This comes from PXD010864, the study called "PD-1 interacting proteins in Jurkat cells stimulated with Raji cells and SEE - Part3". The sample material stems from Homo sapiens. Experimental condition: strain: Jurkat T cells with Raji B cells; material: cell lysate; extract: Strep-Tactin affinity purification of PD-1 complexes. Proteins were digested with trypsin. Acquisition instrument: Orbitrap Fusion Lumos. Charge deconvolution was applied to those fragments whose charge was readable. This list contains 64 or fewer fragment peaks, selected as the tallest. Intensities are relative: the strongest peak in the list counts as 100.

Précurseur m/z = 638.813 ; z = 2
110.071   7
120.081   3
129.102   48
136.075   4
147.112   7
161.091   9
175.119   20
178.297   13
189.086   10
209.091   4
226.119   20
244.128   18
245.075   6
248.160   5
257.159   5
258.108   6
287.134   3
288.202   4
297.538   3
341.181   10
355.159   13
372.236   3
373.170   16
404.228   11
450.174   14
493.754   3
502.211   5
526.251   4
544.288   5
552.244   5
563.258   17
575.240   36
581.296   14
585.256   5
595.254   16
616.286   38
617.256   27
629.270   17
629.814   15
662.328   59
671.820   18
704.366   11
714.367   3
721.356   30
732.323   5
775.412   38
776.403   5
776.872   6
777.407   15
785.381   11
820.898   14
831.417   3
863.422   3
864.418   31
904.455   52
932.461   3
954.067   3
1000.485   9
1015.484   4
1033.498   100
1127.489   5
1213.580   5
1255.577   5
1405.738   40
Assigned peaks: 175.12 is y1+ +R, 450.17 is y3+ +C(+57.02)D, 563.26 is y4+ +I, 662.33 is y5+ +V, 775.41 is y6+ +I, 904.46 is y7+ +E, 1033.50 is y8+ +E, 581.30 is y9++ +K, 244.13 is b2+ +DK, 373.17 is b3+ +E, 502.21 is b4+ +E, 714.37 is b6+ +IV, 1015.48 is y8-H2O+, 226.12 is b2-H2O+, 355.16 is b3-H2O+, 629.81 is precursor-H2O++
Assignment: DKEEIVIC(+57.02)DR
Match confidence: 99%
Mods: carbamidomethylation on C8 | Theoretical neutral mass: 1275.6129 Da | Share of listed intensity explained: 43% | Backbone bonds with an ion: 8 of 9 | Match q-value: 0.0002 | Protein: Ubiquilin-4 (UBQLN4, Q9NRR5) | Order not fixed by the main ion series: C8-D9